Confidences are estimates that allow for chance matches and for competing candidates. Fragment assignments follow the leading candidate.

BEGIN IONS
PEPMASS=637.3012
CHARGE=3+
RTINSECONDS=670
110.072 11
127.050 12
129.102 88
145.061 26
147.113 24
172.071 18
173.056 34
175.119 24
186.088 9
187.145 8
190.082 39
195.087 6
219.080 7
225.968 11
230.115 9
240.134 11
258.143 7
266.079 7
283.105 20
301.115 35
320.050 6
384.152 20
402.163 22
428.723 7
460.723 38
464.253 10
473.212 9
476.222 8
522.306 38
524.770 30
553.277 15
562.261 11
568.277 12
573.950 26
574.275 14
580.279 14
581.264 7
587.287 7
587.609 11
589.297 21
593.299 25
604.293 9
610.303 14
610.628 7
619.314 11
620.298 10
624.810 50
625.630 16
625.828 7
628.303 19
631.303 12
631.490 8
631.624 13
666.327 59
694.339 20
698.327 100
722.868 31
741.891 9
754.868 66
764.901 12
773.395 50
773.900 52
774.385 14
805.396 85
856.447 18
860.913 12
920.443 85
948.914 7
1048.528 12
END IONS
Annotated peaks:
147.113 → y1 +K
464.253 → y4 +AM(+15.99)V
593.299 → y5 +E
694.339 → y6 +T
920.443 → y8 +PE
460.723 → y8++
1048.528 → y9 +K
524.770 → y9++
589.297 → y10++ +E
624.810 → y11++ +A
698.327 → y12++ +M(+15.99)
754.868 → y13++ +L
805.396 → y14++ +T
173.056 → b2 +DG
301.115 → b3 +Q
402.163 → b4 +T
129.102 → y1-H2O
856.447 → y8-CH4SO
428.723 → y8-CH4SO++
580.279 → y10-H2O++
666.327 → y12-CH4SO++
722.868 → y13-CH4SO++
773.395 → y14-CH4SO++
860.913 → y15-NH3++
283.105 → b3-H2O
384.152 → b4-H2O
145.061 → a2
631.303 → parent-H2O+++
631.624 → parent-NH3+++
186.088 → internal GQ
219.080 → internal M(+15.99)A
230.115 → internal QT
240.134 → internal EK-H2O
258.143 → internal EK
773.900 → y14-CH4SO++ isotope
Interpretation: DGQTLM(+15.99)AEKPETEAM(+15.99)VK
Match confidence: 99%
Modifications: oxidation on M6 and oxidation on M15
Elemental formula: C78H132N20O31S2
Backbone bonds with an ion: 12 of 16
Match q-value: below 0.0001
Protein match: Spectrin beta chain (SPTBN1, A0A8D3CHJ4)
Location: 1370-1386
Species: Scophthalmus maximus

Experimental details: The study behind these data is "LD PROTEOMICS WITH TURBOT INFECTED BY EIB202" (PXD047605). Organism(s): Scophthalmus maximus. Experimental condition: material: liver lipid droplets; time: 48 hours post-injection; treatment: PBS injection (control). Proteins were digested with trypsin. Mass spectrometer Q Exactive HF, fragmentation HCD.